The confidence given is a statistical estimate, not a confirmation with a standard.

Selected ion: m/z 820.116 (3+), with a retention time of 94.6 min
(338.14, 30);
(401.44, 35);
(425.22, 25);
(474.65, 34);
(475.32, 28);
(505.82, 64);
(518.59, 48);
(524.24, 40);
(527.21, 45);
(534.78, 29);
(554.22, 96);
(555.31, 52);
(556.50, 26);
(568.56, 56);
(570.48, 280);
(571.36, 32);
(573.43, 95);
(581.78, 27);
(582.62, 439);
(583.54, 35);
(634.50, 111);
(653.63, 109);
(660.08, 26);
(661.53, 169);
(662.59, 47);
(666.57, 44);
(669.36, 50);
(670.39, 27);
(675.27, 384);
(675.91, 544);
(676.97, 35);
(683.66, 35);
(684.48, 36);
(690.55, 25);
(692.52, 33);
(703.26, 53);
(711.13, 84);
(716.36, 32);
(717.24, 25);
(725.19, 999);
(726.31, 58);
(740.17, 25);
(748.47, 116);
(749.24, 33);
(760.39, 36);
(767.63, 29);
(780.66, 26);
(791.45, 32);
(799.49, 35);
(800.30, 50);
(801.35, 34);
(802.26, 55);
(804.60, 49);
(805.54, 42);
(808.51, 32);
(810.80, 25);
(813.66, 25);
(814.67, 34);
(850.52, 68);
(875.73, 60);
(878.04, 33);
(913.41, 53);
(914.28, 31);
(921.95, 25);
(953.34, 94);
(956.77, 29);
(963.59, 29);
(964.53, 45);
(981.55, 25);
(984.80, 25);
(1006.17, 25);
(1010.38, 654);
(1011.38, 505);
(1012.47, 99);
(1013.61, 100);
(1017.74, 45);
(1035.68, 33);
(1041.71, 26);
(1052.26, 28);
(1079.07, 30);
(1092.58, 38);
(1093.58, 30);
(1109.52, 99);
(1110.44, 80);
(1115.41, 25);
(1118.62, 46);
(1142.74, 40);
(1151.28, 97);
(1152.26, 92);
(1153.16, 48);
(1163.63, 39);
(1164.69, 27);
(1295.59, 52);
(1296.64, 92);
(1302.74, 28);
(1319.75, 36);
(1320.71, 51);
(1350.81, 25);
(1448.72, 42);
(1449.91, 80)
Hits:
* (tmt)-K(tmt)ITFSQWVPLMDESYR, probability 0.99
Modified residues: a TMT 6/10/11-plex tag on the N-terminus and a TMT 6/10/11-plex tag on K1; Monoisotopic mass: 2457.3132 Da; Intensity explained: 48%; Bond coverage: 10 of 15; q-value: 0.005; Protein match: Bifunctional epoxide hydrolase 2 (Ephx2, P34914); Protein positions: 57-72; Organism: Mus musculus; Specificity: one end was not made by the enzyme; Residues whose order the peaks leave open: K1-S5, Y15-R16
Ion assignments: [(725.19, "b8(2+)"), (1010.38, "y8"), (1011.38, "y8 M+1"), (582.62, "b6(2+)"), (675.27, "b7(2+)"), (1109.52, "y9"), (554.22, "y4"), (573.43, "b6-H2O(2+)"), (953.34, "b12(2+)"), (1110.44, "y9 M+1"), (505.82, "y8(2+)"), (913.41, "y7"), (1295.59, "y10"), (669.36, "y5"), (800.30, "y6"), (1448.72, "b8"), (1163.63, "b6"), (1035.68, "b5"), (914.28, "y7 M+1"), (338.14, "y2"), (1164.69, "b6 M+1"), (670.39, "y5 M+1"), (425.22, "y3")]

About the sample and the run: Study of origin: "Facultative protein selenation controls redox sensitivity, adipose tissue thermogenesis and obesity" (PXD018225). In terms of species, the sample is from Mus musculus. Proteins were cut into peptides with trypsin. Acquisition details: instrument LTQ Orbitrap Velos, fragmentation CID. Expect fragment mass errors of up to 0.5 m/z.